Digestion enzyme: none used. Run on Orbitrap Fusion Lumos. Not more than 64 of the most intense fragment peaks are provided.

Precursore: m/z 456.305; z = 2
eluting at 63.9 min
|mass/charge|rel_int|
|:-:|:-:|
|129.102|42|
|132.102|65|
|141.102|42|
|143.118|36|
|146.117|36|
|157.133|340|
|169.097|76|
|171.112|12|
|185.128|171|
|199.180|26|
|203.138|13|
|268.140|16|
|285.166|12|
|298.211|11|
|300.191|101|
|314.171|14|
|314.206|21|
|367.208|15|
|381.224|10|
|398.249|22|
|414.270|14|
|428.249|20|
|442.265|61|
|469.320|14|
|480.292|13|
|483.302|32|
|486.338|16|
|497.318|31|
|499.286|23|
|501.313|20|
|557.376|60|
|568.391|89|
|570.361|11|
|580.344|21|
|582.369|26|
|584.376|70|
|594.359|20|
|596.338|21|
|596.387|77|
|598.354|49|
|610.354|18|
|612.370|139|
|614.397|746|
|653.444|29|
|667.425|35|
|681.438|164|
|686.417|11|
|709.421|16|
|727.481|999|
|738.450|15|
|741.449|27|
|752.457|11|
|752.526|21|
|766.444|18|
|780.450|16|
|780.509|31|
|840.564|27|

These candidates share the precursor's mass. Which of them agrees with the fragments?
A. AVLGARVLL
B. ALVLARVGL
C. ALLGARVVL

C: ALLGARVVL. Count of matched b and y ions: 5 for A, 5 for B and 11 for C.

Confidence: very strong, 99%
Assigned peaks: 132.10 (y1) | 486.34 (y4) | 557.38 (y5) | 614.40 (y6) | 727.48 (y7) | 840.56 (y8) | 185.13 (b2) | 298.21 (b3) | 582.37 (b6) | 681.44 (b7) | 780.51 (b8) | 157.13 (a2) | 653.44 (a7) | 143.12 (int. LG-CO) | 171.11 (int. LG) | 285.17 (int. GAR) | 398.25 (int. LGAR)